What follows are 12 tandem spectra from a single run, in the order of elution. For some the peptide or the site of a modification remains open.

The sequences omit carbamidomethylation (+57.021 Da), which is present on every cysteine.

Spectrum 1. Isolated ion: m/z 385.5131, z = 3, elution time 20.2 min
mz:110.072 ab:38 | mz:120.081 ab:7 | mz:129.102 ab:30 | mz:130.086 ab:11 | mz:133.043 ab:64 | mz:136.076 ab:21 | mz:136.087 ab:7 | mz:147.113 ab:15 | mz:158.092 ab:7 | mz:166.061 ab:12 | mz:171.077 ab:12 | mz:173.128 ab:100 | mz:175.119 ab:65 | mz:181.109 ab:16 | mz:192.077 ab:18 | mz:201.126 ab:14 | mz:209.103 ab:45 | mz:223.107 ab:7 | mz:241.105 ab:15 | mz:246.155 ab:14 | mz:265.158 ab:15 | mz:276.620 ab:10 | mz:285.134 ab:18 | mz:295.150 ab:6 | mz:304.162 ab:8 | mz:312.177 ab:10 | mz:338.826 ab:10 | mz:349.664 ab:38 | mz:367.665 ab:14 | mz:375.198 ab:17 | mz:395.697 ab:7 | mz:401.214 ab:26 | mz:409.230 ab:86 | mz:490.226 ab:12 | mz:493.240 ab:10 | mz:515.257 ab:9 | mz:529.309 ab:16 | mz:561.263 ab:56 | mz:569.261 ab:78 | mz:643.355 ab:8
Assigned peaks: y1 +R = 175.119 | y2 +E = 304.162 | y3 +P = 401.214 | y4 +N = 515.257 | b4 = 493.240 | y1-NH3 = 158.092 | imm(Y) = 136.076
Candidate: KNSYM(+15.99)NPER (0.65); NSYM(+15.99)NPERK (0.20)
The fragments do not clearly separate these candidates.
Precursor neutral mass: 1153.517 Da

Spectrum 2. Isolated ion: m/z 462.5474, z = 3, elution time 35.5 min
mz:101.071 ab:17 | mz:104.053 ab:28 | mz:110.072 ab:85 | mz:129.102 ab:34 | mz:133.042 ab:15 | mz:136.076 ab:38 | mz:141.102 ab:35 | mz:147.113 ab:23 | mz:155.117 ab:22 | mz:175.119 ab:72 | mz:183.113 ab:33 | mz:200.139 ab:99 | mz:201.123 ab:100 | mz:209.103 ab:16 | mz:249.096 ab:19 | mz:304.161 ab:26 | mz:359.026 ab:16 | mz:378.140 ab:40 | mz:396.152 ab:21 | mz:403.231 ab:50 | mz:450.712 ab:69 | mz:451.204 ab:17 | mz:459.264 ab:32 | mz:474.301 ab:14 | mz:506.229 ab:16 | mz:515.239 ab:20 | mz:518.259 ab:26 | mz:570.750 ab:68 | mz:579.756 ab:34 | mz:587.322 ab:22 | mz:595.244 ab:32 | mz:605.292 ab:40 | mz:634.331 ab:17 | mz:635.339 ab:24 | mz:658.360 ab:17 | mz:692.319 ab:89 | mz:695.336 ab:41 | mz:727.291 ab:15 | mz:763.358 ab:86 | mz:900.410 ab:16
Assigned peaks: y1 +R = 175.119 | y2 +E = 304.161 | y3 +V = 403.231 | y4 +D = 518.259 | y5 +S = 605.292 | y6 +S = 692.319 | y7 +A = 763.358 | y8 +H = 900.410 | y8²⁺ = 450.712 | y9²⁺ +E = 515.239 | y10²⁺ +E = 579.756 | y9-H2O²⁺ = 506.229 | y10-H2O²⁺ = 570.750 | a2 = 200.139 | int. HA = 209.103 | int. EEH-H2O = 378.140 | int. EEH = 396.152 | imm(H) = 110.072
Candidate: NIEEHASSDVER (0.99)
Precursor neutral mass: 1384.620 Da
Probably co-isolated: HQEAEMAQNAVR, charge 3, m/z 461.89; its peaks: y4 = 459.264 | y5 = 587.322 | b5 = 595.244 | y6 = 658.360

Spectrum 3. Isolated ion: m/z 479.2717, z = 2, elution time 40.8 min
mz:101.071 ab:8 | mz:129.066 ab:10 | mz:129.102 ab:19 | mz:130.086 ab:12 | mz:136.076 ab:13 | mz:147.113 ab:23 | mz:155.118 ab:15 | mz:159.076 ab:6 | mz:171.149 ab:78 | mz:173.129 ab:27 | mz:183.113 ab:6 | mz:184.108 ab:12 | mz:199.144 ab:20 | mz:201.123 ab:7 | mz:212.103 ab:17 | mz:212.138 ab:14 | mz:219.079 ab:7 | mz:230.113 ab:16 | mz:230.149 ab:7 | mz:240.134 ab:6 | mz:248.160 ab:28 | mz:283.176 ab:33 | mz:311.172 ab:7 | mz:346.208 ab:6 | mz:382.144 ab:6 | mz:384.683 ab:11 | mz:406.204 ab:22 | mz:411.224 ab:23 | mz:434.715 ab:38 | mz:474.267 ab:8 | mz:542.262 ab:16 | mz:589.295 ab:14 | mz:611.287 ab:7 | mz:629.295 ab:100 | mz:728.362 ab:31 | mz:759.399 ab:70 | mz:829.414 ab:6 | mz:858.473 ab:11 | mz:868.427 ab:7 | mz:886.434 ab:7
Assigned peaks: y1 +K = 147.113 | y3 +QA = 346.208 | y4 +Q = 474.267 | y5 +D = 589.295 | y7 +GL = 759.399 | y8 +V = 858.473 | b2 +VV = 199.144 | y1-H2O = 129.102 | y1-NH3 = 130.086 | y2-NH3 = 201.123 | a2 = 171.149 | imm(Q) = 101.071
Candidate: VVGLDQQAK (0.99)
Precursor neutral mass: 956.529 Da
Probably co-isolated: AGTVSMYTK, charge 2, m/z 479.24; its peaks: b2 = 129.066 | b3 = 230.113 | y2 = 248.160 | y3 = 411.224 | y4 = 542.262 | y5 = 629.295 | y6 = 728.362 | y7 = 829.414 | y8 = 886.434

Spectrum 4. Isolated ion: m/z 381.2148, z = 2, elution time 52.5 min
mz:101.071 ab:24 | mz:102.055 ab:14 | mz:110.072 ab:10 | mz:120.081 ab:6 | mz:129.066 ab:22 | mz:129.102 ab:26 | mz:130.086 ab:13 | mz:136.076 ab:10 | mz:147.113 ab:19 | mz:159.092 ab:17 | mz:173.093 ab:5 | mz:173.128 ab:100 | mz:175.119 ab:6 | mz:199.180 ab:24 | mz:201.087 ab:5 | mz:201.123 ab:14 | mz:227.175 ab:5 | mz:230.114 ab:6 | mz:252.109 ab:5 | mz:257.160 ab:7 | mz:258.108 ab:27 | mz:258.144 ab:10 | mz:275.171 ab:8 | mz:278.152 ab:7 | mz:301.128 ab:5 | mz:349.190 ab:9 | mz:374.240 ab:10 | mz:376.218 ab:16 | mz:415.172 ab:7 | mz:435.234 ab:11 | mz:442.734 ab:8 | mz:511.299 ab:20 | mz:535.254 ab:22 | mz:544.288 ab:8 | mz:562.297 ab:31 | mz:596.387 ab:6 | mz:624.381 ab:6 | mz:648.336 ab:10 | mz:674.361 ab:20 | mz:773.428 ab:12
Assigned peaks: y1 +K = 147.113 | y2 +M = 278.152 | y3 +A = 349.190 | y5 +AD = 535.254 | y6 +L = 648.336 | b2 +LL = 227.175 | y1-H2O = 129.102 | y1-NH3 = 130.086 | a2 = 199.180
Candidate: LLADAMK (0.99)
Precursor neutral mass: 760.415 Da

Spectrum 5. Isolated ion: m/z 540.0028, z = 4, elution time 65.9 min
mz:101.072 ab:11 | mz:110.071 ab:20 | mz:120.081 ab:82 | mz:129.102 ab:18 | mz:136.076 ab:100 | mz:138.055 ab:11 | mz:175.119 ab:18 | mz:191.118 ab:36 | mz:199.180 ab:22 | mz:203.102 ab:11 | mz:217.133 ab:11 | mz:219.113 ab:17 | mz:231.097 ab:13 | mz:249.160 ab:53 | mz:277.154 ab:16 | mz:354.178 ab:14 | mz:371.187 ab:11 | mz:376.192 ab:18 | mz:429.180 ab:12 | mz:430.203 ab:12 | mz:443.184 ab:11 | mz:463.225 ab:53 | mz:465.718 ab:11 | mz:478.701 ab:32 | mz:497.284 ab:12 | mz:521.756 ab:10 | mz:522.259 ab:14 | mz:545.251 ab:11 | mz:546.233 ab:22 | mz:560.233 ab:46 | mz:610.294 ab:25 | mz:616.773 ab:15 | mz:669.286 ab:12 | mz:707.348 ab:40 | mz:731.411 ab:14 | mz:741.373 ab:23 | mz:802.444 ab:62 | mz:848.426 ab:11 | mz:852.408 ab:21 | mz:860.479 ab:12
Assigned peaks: y1 +R = 175.119 | y4 +GGS = 376.192 | y5 +S = 463.225 | y6 +F = 610.294 | y7 +P = 707.348 | y7²⁺ = 354.178 | b2 +FA = 219.113 | b12²⁺ = 669.286 | a2 = 191.118 | int. YL-CO = 249.160 | int. YL = 277.154 | imm(H) = 110.071 | imm(F) = 120.081 | imm(Y) = 136.076
Candidate: FAPDSSHHSHAYLPFSGGSR (0.90)
Precursor neutral mass: 2155.982 Da

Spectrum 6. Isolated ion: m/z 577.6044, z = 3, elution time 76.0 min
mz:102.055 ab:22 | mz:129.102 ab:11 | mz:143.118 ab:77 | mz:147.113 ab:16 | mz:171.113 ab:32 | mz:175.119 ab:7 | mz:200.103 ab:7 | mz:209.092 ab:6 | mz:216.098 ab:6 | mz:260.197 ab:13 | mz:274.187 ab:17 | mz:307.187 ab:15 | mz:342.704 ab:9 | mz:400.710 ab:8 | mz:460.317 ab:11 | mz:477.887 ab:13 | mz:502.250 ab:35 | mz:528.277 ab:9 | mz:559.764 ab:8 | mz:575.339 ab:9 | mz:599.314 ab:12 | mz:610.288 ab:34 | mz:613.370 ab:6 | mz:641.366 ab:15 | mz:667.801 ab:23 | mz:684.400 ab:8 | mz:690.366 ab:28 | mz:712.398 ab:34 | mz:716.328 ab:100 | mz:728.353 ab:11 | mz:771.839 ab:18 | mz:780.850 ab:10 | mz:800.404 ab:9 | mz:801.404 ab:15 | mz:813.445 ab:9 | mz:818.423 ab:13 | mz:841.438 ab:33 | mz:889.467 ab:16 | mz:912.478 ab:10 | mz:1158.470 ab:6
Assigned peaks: y1 +R = 175.119 | y2 +V = 274.187 | y7²⁺ = 502.250 | y8²⁺ +D = 559.764 | y9²⁺ +T = 610.288 | y10²⁺ +D = 667.801 | y11²⁺ +P = 716.328 | y11³⁺ = 477.887 | y12²⁺ +E = 780.850 | b2 +GL = 171.113 | y12-H2O²⁺ = 771.839 | a2 = 143.118 | imm(E) = 102.055
Candidate: GLEPDTDWEEREVR (0.99)
Precursor neutral mass: 1729.791 Da
Probably co-isolated: IERELAEAQDDSILK, charge 3, m/z 577.30; its peaks: y1 = 147.113 | y2 = 260.197 | b4 = 528.277 | y5 = 575.339 | y6 = 690.366 | b6 = 712.398 | y7 = 818.423 | b7 = 841.438 | y8 = 889.467 | b8 = 912.478

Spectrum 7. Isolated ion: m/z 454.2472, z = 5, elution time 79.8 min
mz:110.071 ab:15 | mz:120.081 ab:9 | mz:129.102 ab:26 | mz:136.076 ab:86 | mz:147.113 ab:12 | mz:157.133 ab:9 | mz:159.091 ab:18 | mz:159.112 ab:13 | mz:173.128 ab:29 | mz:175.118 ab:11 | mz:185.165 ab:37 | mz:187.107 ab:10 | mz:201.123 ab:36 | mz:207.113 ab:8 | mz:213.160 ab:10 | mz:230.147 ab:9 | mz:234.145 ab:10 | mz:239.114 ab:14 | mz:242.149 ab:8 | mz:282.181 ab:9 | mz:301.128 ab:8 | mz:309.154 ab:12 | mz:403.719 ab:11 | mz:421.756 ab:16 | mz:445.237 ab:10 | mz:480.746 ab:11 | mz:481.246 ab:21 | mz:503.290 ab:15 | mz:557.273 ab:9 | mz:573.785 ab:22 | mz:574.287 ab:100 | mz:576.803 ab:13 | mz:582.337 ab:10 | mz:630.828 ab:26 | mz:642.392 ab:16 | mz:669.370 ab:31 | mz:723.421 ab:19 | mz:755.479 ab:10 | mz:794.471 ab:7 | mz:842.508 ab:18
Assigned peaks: y1 +K = 147.113 | y2 +S = 234.145 | y5 +DAH = 557.273 | y10²⁺ = 576.803 | b2 +LS = 201.123 | y1-H2O = 129.102 | b3-H2O = 282.181 | a2 = 173.128 | imm(H) = 110.071
Candidate: LSVLQMDVTKPEQIKDAHSK (0.90)
Precursor neutral mass: 2266.200 Da

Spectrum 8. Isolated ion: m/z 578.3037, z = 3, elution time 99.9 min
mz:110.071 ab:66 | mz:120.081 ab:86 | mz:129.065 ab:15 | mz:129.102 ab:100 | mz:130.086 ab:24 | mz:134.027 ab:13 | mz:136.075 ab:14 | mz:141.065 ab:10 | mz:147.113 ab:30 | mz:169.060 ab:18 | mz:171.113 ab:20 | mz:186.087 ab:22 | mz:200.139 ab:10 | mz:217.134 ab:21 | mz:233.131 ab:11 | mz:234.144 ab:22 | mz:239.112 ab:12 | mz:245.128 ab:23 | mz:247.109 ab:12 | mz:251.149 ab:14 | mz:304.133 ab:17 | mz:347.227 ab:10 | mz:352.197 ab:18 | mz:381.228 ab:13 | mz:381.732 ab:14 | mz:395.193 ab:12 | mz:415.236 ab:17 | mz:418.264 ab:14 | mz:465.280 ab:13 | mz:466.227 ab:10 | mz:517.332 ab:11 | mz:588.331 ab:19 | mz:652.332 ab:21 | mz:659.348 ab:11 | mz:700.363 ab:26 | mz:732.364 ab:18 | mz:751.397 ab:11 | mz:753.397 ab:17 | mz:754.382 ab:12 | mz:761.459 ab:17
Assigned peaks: y1 +K = 147.113 | y3 +TM(+15.99) = 395.193 | y6 +SVA = 652.332 | y7 +V = 751.397 | y13²⁺ = 732.364 | b2 +LG = 171.113 | y1-H2O = 129.102 | y1-NH3 = 130.086 | y6-CH4SO = 588.331 | y13-CH4SO²⁺ = 700.363 | int. GVM(+15.99) = 304.133 | imm(H) = 110.071
Candidate: LGVM(+15.99)IDLSHVSVATM(+15.99)K (0.90)
Precursor neutral mass: 1731.889 Da
Probably co-isolated: GQLHHNTGEETRLEMDKFPFVALSK, charge 5, m/z 577.69; its peaks: b2 = 186.087 | y2 = 234.144 | y3 = 347.227 | y4 = 418.264 | y5 = 517.332 | y7 = 761.459

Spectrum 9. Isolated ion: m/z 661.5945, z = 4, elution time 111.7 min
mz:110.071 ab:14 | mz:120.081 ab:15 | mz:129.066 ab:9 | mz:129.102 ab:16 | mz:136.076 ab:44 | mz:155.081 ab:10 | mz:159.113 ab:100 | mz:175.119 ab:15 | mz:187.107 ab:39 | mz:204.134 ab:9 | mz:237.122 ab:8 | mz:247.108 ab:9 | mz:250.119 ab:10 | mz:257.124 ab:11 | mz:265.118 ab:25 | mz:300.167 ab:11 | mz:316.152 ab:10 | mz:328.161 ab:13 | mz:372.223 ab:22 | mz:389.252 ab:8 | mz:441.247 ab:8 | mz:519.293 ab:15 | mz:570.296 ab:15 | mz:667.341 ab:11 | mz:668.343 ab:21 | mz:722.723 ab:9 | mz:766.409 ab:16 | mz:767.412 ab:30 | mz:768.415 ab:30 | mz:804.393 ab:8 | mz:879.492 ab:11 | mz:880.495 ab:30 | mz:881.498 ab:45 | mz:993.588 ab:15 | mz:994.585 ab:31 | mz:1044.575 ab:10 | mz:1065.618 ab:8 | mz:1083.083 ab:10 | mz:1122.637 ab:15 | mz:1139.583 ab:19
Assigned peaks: y2 +GK = 204.134 | y4 +PA = 372.223 | y5 +F = 519.293 | y11 = 1139.583 | y11²⁺ = 570.296 | y20²⁺ = 1083.083 | b2 +SV = 187.107 | b3 +E = 316.152 | y1-H2O = 129.102 | a2 = 159.113 | imm(H) = 110.071 | imm(F) = 120.081 | imm(Y) = 136.076
Candidate: SVEYSTVVRPICLPDATHVFPAGK (0.90)
Precursor neutral mass: 2642.349 Da
Probably co-isolated: GAAGALLVYDITR, charge 2, m/z 660.37; its peaks: b2 = 129.066 | y1 = 175.119 | b4 = 257.124 | b5 = 328.161 | y3 = 389.252 | b6 = 441.247 | y5 = 667.341 | y6 = 766.409 | y7 = 879.492 | b11 = 1044.575

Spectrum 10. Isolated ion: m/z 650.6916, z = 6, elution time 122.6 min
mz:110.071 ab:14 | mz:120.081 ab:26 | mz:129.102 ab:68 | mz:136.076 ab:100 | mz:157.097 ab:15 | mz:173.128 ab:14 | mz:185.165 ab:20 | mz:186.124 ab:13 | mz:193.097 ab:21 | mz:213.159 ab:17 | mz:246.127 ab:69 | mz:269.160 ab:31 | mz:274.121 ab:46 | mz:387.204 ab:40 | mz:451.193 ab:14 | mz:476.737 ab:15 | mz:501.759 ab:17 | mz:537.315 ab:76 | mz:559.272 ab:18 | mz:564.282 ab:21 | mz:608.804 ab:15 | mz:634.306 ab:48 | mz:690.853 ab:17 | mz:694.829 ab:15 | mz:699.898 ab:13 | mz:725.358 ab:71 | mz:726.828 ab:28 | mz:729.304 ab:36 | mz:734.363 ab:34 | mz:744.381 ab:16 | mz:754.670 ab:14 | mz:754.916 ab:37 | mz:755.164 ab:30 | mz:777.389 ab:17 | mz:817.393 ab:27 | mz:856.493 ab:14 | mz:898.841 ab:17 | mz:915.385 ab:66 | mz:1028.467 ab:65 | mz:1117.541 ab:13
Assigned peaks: y8 = 817.393 | y10²⁺ +GK = 501.759 | y11 +D = 1117.541 | y11²⁺ = 559.272 | y12²⁺ +V = 608.804 | y15²⁺ +SAL = 744.381 | y26³⁺ = 898.841 | y1-H2O = 129.102 | a2 = 186.124 | imm(H) = 110.071 | imm(F) = 120.081 | imm(Y) = 136.076
Candidate: VNNSSLIGVGYTQTLRPGVKLTLSALVDGKSFNAGGHK (0.60)
Precursor neutral mass: 3898.106 Da

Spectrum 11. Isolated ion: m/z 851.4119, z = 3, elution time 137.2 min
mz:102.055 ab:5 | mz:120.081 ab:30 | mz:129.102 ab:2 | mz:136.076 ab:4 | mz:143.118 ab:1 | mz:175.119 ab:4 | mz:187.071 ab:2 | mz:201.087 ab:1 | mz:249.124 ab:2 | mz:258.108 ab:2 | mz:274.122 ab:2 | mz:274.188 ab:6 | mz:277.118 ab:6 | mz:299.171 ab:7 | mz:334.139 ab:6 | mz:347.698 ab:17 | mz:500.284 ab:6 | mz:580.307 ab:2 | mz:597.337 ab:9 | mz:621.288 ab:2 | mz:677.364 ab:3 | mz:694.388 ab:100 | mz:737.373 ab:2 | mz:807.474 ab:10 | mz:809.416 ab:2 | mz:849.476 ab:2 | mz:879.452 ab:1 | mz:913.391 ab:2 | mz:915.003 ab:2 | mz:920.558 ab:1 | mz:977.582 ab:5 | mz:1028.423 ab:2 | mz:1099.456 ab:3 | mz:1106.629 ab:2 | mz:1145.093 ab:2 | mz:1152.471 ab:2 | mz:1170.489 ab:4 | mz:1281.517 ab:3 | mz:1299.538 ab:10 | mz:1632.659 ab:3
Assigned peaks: y1 +R = 175.119 | y2 +V = 274.188 | y4 +PE = 500.284 | y5 +P = 597.337 | y5²⁺ = 299.171 | y6 +P = 694.388 | y6²⁺ = 347.698 | y7 +L = 807.474 | y8 +L = 920.558 | y9 +G = 977.582 | y10 +E = 1106.629 | b6 = 621.288 | b8 +YE = 913.391 | b9 +D = 1028.423 | b10 +A = 1099.456 | b11 +A = 1170.489 | b12 +E = 1299.538 | b15 +FEG = 1632.659 | y5-NH3 = 580.307 | y6-NH3 = 677.364 | b12-H2O = 1281.517 | a2 = 143.118 | int. DA = 187.071 | int. AE = 201.087 | int. TF = 249.124 | int. DAA = 258.108 | int. EF = 277.118 | int. FEG = 334.139 | imm(E) = 102.055 | imm(F) = 120.081 | imm(Y) = 136.076
Candidate: IGDSTFYEDAAEFEGLLPPPEVR (0.99)
Precursor neutral mass: 2551.214 Da

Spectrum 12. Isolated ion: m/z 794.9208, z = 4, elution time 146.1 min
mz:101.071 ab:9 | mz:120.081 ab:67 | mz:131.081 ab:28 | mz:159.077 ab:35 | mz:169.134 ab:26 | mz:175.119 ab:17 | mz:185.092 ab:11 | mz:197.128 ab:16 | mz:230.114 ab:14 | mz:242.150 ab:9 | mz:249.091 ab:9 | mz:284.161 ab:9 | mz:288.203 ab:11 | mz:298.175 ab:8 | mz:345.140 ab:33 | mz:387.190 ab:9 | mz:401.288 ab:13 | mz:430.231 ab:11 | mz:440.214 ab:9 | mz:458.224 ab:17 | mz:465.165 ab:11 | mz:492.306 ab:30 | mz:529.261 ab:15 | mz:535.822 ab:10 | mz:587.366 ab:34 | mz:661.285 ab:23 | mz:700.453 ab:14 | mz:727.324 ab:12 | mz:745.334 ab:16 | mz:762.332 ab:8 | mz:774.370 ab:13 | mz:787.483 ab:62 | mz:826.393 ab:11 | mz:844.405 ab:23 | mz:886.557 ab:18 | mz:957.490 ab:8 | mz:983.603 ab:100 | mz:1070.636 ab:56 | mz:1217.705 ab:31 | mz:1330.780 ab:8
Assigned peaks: y1 +R = 175.119 | y2 +L = 288.203 | y3 +L = 401.288 | y4 +W = 587.366 | y5 +I = 700.453 | y6 +S = 787.483 | y7 +V = 886.557 | y8 +P = 983.603 | y8²⁺ = 492.306 | y9 +S = 1070.636 | y9²⁺ = 535.822 | y10 +F = 1217.705 | y11 +L = 1330.780 | b2 +SA = 159.077 | b3 +A = 230.114 | b4 +D = 345.140 | b5 +I = 458.224 | b6 +A = 529.261 | b8 +SE = 745.334 | b9 +V = 844.405 | b10 +L = 957.490 | b5-H2O = 440.214 | b8-H2O = 727.324 | b9-H2O = 826.393 | a2 = 131.081 | a5 = 430.231 | int. PV-CO = 169.134 | int. SP = 185.092 | int. PV = 197.128 | int. LQ = 242.150 | int. TM(+15.99) = 249.091 | int. SPV = 284.161 | int. TPV = 298.175 | int. DIAS = 387.190 | int. TM(+15.99)TD = 465.165 | int. PVTM(+15.99)TD = 661.285 | imm(Q) = 101.071 | imm(F) = 120.081
Candidate: SAADIASEVLQTPVTM(+15.99)TDLFSPVSIWLLR (0.99)
Precursor neutral mass: 3175.654 Da

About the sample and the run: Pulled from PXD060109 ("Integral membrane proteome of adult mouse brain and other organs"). Material from Mus musculus was analysed. Sample details: genotype: wild type; material: kidney; extract: integral membrane fraction (carbonate-extracted); time: adult. The digest was prepared with trypsin.